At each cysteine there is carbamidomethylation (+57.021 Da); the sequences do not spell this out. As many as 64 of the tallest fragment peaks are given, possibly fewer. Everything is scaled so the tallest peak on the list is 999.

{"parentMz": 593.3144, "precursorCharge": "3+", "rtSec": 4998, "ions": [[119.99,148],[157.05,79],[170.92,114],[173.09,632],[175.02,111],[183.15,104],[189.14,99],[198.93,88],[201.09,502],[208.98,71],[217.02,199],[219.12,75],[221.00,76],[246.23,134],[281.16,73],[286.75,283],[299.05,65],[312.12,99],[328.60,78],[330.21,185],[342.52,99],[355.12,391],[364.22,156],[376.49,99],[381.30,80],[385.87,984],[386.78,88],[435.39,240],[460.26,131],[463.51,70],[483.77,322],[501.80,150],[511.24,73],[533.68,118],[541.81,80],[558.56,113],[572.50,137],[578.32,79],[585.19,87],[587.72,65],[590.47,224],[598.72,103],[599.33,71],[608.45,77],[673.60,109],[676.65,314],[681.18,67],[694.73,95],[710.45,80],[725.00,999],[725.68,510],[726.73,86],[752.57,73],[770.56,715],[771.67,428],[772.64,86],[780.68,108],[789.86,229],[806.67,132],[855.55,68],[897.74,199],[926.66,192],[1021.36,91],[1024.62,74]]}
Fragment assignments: imm. F at 119.99; y1-H2O at 157.05; a2 at 173.09; y1 at 175.02; b2-H2O at 183.15; b2 at 201.09; y2 at 246.23; b3-H2O at 312.12; b3 at 330.21; y8^2 at 460.26; y13^3 at 483.77; y9^2 at 533.68; y10^2 at 590.47; b6 at 599.33; y12^2 at 676.65; y13^2 at 725.00; y14^2 at 789.86
Putative IDs:
- SLEPGDLFFAIRGEAR | 99%
Molecular formula: C80H124N22O24; Calculated mass: 1776.9159 Da; Error: +3.1 ppm; Explained intensity: 37%; Bonds covered: 8 of 15; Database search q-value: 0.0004; Source protein: UDP-N-acetylmuramoyl-tripeptide--D-alanyl-D-alanine ligase (murF, A0AAX3WEB3); Residues: 36-51; Protein's organism: Methylorubrum extorquens; Neutral mass: 1776.921 Da

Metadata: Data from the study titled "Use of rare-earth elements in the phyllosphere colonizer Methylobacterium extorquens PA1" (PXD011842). organism=Methylorubrum extorquens PA1. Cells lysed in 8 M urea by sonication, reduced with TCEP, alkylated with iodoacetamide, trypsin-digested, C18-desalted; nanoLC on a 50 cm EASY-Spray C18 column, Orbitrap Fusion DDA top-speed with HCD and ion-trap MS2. Sample conditions: strain: PA1; material: bacterial cells. The digest was prepared with trypsin. MS instrument: Orbitrap Fusion | fragmentation: HCD. Fragments were measured at unit resolution, so match them within 0.5 m/z.